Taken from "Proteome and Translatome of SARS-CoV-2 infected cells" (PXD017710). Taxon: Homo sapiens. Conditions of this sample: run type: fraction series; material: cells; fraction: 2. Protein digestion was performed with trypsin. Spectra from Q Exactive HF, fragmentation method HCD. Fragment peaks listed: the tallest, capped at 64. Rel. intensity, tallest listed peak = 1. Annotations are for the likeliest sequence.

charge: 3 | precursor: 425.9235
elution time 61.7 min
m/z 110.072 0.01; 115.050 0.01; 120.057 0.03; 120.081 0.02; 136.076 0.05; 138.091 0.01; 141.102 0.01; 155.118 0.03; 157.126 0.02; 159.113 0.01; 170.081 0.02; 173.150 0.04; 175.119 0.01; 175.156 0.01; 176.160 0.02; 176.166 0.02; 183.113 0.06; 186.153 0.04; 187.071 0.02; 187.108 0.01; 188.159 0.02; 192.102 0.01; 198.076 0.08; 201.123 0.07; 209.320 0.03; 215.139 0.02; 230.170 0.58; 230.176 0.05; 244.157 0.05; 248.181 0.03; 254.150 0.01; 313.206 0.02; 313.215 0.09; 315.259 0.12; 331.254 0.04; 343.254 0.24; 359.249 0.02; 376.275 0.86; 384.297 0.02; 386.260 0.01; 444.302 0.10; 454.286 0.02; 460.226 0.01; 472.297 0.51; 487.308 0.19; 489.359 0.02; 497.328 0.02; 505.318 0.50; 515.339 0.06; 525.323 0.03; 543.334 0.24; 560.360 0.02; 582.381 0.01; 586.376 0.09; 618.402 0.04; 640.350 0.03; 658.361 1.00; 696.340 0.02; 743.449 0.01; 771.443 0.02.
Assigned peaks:
  376.275 y1+ +K(tmt)
  505.318 y2+ +E
  618.402 y3+ +L
  343.254 b1+ +(tmt)-L
  472.297 b2+ +E
  543.334 b3+ +A
  658.361 b4+ +D
  771.443 b5+ +L
  359.249 y1-NH3+
  487.308 y2-H2O+
  244.157 y2-H2O++
  454.286 b2-H2O+
  525.323 b3-H2O+
  640.350 b4-H2O+
  315.259 a1+
  444.302 a2+
  515.339 a3+
  743.449 a5+
  187.071 internal-AD
  230.170 intact tag
Candidate peptides:
- (tmt)-LEADLEK(tmt) - 95%
PTMs: a TMT 6/10/11-plex tag on the N-terminus and a TMT 6/10/11-plex tag on K7
Precursor error: -0.1 ppm
Intensity explained: 81%
Order taken from the database: none